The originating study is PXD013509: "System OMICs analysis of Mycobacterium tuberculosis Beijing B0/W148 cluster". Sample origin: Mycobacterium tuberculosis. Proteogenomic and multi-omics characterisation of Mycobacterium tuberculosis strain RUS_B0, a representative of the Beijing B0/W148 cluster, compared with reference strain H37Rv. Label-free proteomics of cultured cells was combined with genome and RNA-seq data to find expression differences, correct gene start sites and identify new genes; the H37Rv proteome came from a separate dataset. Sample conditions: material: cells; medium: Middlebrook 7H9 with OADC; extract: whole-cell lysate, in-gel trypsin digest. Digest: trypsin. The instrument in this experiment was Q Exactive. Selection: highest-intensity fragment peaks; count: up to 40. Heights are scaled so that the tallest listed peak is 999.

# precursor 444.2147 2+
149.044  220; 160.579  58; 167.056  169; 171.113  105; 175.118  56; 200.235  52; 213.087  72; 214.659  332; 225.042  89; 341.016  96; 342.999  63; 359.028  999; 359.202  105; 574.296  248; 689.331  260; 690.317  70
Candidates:
1) TPDGSAPSR (0.99)
Monoisotopic mass: 886.4145 Da
Precursor mass error: +0.4 ppm
Share of listed intensity explained: 26%
Protein match: Protein translocase subunit SecD (secD, P9WGP1)
Taxon: Mycobacterium tuberculosis
Stretches of unproven order: T1-P2, G4-A6, P7-S8
What each peak is: a2 171.113, y1 175.118, y3 359.202, y6 574.296, y7 689.331